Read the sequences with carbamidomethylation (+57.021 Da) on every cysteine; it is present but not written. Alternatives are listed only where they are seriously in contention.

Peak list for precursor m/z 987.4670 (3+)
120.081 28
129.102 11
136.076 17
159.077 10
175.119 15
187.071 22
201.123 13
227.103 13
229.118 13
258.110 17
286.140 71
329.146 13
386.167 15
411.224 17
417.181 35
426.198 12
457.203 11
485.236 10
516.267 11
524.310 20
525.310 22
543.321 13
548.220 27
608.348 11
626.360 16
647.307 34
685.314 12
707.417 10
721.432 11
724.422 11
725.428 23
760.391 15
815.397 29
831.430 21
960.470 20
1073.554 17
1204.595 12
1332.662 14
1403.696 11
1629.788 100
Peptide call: DAVMMVEAGAQEVPEAQMLEAIMFGHR
Confidence: 0.99
Intensity explained: 73%
Cleavages seen: 15 of 26
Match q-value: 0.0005
Peaks accounted for:
120.081 28 F immonium
129.102 11 ?
136.076 17 ?
159.077 10 a2
175.119 15 y1
187.071 22 b2
201.123 13 internal VE-CO
227.103 13 internal PE
229.118 13 internal VE
258.110 17 internal QE
286.140 71 b3
329.146 13 internal AQE
386.167 15 internal GAQE
411.224 17 ?
417.181 35 b4
426.198 12 internal PEAQ
457.203 11 ?
485.236 10 ?
516.267 11 y4
524.310 20 ?
525.310 22 ?
543.321 13 ?
548.220 27 b5
608.348 11 ?
626.360 16 ?
647.307 34 y5
685.314 12 ?
707.417 10 ?
721.432 11 ?
724.422 11 ?
725.428 23 ?
760.391 15 y6
815.397 29 y14++
831.430 21 y7
960.470 20 y8
1073.554 17 y9
1204.595 12 y10
1332.662 14 y11
1403.696 11 y12
1629.788 100 y14

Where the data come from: Proteins were cut into peptides with trypsin. Spectra were recorded on Orbitrap Exploris 480 using HCD fragmentation.